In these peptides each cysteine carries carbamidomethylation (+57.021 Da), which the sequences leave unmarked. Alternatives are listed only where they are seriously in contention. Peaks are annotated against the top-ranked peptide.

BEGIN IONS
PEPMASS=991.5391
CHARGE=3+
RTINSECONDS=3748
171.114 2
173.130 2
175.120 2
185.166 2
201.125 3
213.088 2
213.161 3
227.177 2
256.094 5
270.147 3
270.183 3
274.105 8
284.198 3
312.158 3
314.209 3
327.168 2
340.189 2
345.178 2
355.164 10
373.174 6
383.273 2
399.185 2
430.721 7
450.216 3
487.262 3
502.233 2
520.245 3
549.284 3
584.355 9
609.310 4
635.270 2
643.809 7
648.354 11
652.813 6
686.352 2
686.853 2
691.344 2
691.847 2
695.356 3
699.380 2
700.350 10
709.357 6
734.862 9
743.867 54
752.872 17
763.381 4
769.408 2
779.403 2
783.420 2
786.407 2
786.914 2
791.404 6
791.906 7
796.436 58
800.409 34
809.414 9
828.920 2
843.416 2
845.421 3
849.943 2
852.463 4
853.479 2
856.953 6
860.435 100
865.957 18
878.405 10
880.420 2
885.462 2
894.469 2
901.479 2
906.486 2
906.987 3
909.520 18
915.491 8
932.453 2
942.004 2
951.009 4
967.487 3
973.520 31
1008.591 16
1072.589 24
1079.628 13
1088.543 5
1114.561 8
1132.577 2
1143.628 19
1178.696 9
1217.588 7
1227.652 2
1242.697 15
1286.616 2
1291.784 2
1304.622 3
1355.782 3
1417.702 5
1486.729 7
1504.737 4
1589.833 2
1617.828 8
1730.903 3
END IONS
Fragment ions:
  175.120 y(1) +R
  450.216 y(3) +QM[Oxidation]
  549.284 y(4) +V
  648.354 y(5) +V
  763.381 y(6) +D
  860.435 y(7) +P
  430.721 y(7) 2+
  973.520 y(8) +I
  487.262 y(8) 2+
  1072.589 y(9) +V
  1143.628 y(10) +A
  1242.697 y(11) +V
  1355.782 y(12) +I
  274.105 b(3) +DGT
  373.174 b(4) +V
  520.245 b(5) +F
  635.270 b(6) +D
  878.405 b(8) +SR
  1088.543 b(10) +PI
  1217.588 b(11) +E
  1304.622 b(12) +S
  652.813 b(12) 2+
  1417.702 b(13) +L
  709.357 b(13) 2+
  1504.737 b(14) +S
  752.872 b(14) 2+
  1617.828 b(15) +L
  809.414 b(15) 2+
  1730.903 b(16) +I
  865.957 b(16) 2+
  915.491 b(17) 2+ +V
  951.009 b(18) 2+ +A
  584.355 y(5)-CH4SO
  699.380 y(6)-CH4SO
  796.436 y(7)-CH4SO
  843.416 y(7)-NH3
  909.520 y(8)-CH4SO
  1008.591 y(9)-CH4SO
  1079.628 y(10)-CH4SO
  1178.696 y(11)-CH4SO
  1291.784 y(12)-CH4SO
  256.094 b(3)-H2O
  355.164 b(4)-H2O
  502.233 b(5)-H2O
  1286.616 b(12)-H2O
  643.809 b(12)-H2O 2+
  700.350 b(13)-H2O 2+
  1486.729 b(14)-H2O
  743.867 b(14)-H2O 2+
  800.409 b(15)-H2O 2+
  856.953 b(16)-H2O 2+
  906.486 b(17)-H2O 2+
  942.004 b(18)-H2O 2+
  345.178 a(4)
  1589.833 a(15)
  171.114 internal VA
  173.130 internal TV-CO
  185.166 internal IV-CO
  201.125 internal TV
  213.088 internal PD
  213.161 internal IV
  227.177 internal LI
  270.183 internal VAV
  284.198 internal IVA
  312.158 internal PDV
  314.209 internal LSL
  340.189 internal PIE
  906.987 b(17)-H2O 2+ isotope
Likeliest peptide: DGTVFDSRPIESLSLIVAVIPDVVQM[Oxidation]R 99%
Elemental formula: C131H218N34O42S
Calculated mass: 2971.5689 Da
Explained intensity: 88%
Backbone bonds with an ion: 21 of 26
Protein match: F-box-like/WD repeat-containing protein TBL1Y (TBL1Y, Q9BQ87)
Protein's organism: Homo sapiens
Measured neutral mass: 2971.595 Da
Order not fixed by the main ion series: D1-T3, S7-R8, P9-I10, Q25-M26

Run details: This one is from Homo sapiens. The digesting enzyme was trypsin. Fragmentation: HCD.